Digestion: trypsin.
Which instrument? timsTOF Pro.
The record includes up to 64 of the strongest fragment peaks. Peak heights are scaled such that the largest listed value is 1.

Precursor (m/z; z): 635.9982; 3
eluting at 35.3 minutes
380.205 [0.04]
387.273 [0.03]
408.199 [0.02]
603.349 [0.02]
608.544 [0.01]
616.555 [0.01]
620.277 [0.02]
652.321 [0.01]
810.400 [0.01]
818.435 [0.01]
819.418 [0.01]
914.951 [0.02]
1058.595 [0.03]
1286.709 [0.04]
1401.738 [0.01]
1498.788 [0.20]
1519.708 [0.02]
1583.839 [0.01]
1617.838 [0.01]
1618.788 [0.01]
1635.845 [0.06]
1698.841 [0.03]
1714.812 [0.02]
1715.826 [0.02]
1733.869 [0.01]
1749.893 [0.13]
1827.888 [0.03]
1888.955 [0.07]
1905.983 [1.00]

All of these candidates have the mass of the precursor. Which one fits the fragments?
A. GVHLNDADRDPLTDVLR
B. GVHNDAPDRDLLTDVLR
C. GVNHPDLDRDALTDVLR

Option C: GVNHPDLDRDALTDVLR.

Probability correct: 0.99
Peaks accounted for: 380.205 is a4 | 387.273 is y3 | 408.199 is b4 | 603.349 is y5 | 620.277 is b6 | 652.321 is b12(2+) | 818.435 is y14(2+) | 1058.595 is y9 | 1286.709 is y11 | 1401.738 is y12 | 1498.788 is y13 | 1519.708 is b14 | 1617.838 is y14-H2O | 1618.788 is b15 | 1635.845 is y14 | 1749.893 is y15 | 1905.983 is p